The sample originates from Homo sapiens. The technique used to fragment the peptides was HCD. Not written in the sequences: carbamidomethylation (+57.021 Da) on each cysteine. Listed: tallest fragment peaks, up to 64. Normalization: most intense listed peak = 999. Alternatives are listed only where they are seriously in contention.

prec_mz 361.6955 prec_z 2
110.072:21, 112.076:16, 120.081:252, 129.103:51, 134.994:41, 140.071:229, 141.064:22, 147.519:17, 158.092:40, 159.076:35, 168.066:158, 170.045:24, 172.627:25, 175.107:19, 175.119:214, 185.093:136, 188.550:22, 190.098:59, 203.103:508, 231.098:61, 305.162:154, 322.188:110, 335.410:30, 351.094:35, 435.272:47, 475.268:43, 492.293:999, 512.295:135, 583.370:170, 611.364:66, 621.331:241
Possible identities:
- TEGLFR (80%)
- TEGIFR (20%)
Assigned peaks under the best match: 120.081 = immonium F, 158.092 = y1-NH3, 175.119 = y1, 203.103 = a2, 231.098 = b2, 305.162 = y2-NH3, 322.188 = y2, 435.272 = y3, 475.268 = y4-NH3, 492.293 = y4, 621.331 = y5